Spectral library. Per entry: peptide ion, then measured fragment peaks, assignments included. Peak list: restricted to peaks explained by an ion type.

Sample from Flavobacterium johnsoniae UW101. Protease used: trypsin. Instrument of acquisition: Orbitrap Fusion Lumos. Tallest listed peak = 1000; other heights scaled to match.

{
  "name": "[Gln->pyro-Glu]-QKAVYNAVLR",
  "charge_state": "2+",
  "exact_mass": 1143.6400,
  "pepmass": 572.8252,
  "ions": [[136.075, 373, "imm. Y"], [158.092, 34, "y1-NH3"], [175.118, 195, "y1"], [222.123, 124, "b2-H2O"], [240.133, 341, "b2"], [288.202, 43, "y2"], [293.160, 157, "b3-H2O"], [311.170, 283, "b3"], [382.244, 253, "a4"], [387.271, 59, "y3"], [410.238, 179, "b4"], [458.307, 113, "y4"], [718.381, 42, "y6-NH3"], [735.411, 1000, "y6"], [834.480, 265, "y7"], [905.515, 394, "y8"]]
}
ID confidence: firm

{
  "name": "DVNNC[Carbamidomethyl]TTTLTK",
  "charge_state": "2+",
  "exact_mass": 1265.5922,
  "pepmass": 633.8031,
  "ions": [[129.102, 158, "y1-H2O"], [130.086, 108, "y1-NH3"], [147.112, 240, "y1"], [187.107, 1000, "a2"], [215.103, 201, "b2"], [248.160, 194, "y2"], [563.344, 150, "y5"], [664.388, 224, "y6"], [824.417, 350, "y7"], [938.459, 239, "y8"], [1052.503, 359, "y9"]]
}
ID confidence: firm

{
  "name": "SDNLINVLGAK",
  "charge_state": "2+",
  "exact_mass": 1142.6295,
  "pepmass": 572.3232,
  "ions": [[129.102, 246, "y1-H2O"], [130.086, 82, "y1-NH3"], [147.113, 196, "y1"], [175.071, 163, "a2"], [200.140, 230, "y2-H2O"], [201.123, 83, "y2-NH3"], [203.066, 245, "b2"], [214.119, 79, "internal-NV"], [218.150, 51, "y2"], [228.134, 128, "internal-NL"], [230.077, 86, "internal-DN"], [275.172, 495, "y3"], [289.115, 98, "a3"], [317.110, 457, "b3"], [327.203, 116, "internal-INV"], [341.219, 63, "internal-NLI"], [343.161, 46, "internal-DNL"], [388.256, 403, "y4"], [402.199, 156, "a4"], [413.167, 55, "b4-NH3"], [430.194, 189, "b4"], [487.326, 201, "y5"], [563.319, 154, "p-H2O++"], [584.340, 81, "y6-NH3"], [601.368, 620, "y6"], [714.452, 1000, "y7"], [827.535, 276, "y8"], [941.581, 119, "y9"]]
}
ID confidence: firm

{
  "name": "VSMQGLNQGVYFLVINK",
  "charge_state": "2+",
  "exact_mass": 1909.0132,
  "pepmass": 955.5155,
  "ions": [[159.113, 76, "a2"], [186.087, 76, "internal-QG"], [187.108, 219, "b2"], [191.085, 76, "internal-SM-CO"], [213.160, 119, "internal-LV"], [219.080, 115, "internal-SM"], [228.134, 131, "internal-LN"], [243.109, 86, "internal-NQ"], [244.129, 233, "y2-NH3"], [260.106, 243, "internal-MQ"], [261.156, 1000, "y2"], [283.144, 80, "internal-YF-CO"], [285.156, 130, "internal-GLN"], [299.172, 81, "internal-QGL"], [300.137, 194, "b3-H2O"], [311.139, 100, "internal-YF"], [317.127, 112, "internal-MQG"], [320.160, 112, "internal-GVY"], [347.139, 148, "internal-SMQ"], [357.214, 128, "y3-NH3"], [360.228, 109, "internal-FLV"], [374.241, 527, "y3"], [399.199, 73, "internal-NQGV"], [404.160, 125, "internal-SMQG"], [413.214, 95, "internal-QGLN"], [424.224, 214, "internal-YFL"], [467.228, 80, "internal-GVYF"], [473.309, 323, "y4"], [523.291, 130, "internal-VYFL"], [586.394, 206, "y5"], [733.462, 257, "y6"], [896.526, 295, "y7"], [995.591, 128, "y8"], [1052.616, 312, "y9"], [1163.649, 86, "y10-NH3"], [1294.714, 218, "y11"], [1464.819, 112, "y13"], [1465.811, 135, "y13 isotope"]]
}
ID confidence: firm

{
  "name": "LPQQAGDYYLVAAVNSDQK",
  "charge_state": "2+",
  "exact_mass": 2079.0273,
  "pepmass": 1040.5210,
  "ions": [[183.149, 288, "a2"], [226.119, 485, "internal-PQ"], [257.160, 181, "y2-H2O"], [258.145, 422, "y2-NH3"], [275.172, 432, "y2"], [317.111, 154, "internal-NSD"], [321.193, 216, "b3-H2O"], [354.177, 690, "internal-PQQ"], [467.262, 176, "b4"], [477.231, 301, "y4"], [538.298, 217, "b5"], [574.247, 179, "y5-NH3"], [591.275, 573, "y5"], [597.262, 306, "internal-PQQAGD"], [690.343, 487, "y6"], [761.379, 671, "y7"], [832.417, 1000, "y8"], [931.485, 642, "y9"], [1044.569, 495, "y10"], [1149.557, 275, "b10"], [1207.628, 325, "y11"], [1542.742, 351, "y14"], [1613.789, 162, "y15"], [1614.780, 196, "y15 isotope"], [1741.843, 205, "y16"]]
}
ID confidence: firm